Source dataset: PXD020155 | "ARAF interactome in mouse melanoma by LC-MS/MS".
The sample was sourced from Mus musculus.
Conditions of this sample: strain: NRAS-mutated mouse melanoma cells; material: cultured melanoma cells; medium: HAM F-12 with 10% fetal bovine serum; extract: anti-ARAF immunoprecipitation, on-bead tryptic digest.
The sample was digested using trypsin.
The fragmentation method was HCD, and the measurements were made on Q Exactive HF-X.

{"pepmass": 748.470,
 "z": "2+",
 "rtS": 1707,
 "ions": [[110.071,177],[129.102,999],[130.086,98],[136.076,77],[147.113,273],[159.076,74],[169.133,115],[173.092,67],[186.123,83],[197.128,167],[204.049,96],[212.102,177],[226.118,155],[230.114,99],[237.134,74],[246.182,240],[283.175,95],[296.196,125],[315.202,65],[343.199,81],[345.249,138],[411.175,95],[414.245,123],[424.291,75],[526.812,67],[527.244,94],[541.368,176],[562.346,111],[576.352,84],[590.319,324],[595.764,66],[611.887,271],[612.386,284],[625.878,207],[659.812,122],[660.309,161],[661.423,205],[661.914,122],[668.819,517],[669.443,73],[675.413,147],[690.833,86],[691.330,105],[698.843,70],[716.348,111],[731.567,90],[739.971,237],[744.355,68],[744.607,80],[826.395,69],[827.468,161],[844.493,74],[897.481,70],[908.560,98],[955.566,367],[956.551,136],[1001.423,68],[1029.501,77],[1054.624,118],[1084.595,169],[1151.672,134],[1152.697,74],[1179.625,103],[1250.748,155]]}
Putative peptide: ASAILRSQKPVVVK
ID confidence: near certain
Modified residues: none | Monoisotopic mass: 1494.9246 Da | Share of listed intensity explained: 49% | Backbone bonds with an ion: 10 of 13 | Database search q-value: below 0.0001 | Source protein: Large ribosomal subunit protein eL28 (Rpl28, P41105) | Protein positions: 114-127 | Measured neutral mass: 1494.925 Da | Order taken from the database: A1-S2, L5-R6, S7-Q8
Assigned peaks: 129.102 = y1-H2O, 130.086 = y1-NH3, 147.113 = y1, 159.076 = b2, 212.102 = b3-H2O, 230.114 = b3, 246.182 = y2, 296.196 = internal PVV, 315.202 = a4, 343.199 = b4, 345.249 = y3, 414.245 = b8^2, 424.291 = internal KPVV, 526.812 = b10^2, 541.368 = y5, 576.352 = b11^2, 612.386 = b6, 625.878 = b12^2, 669.443 = y12^2, 675.413 = b13^2, 739.971 = prec-NH3^2, 827.468 = b8, 955.566 = b9, 1151.672 = b11, 1250.748 = b12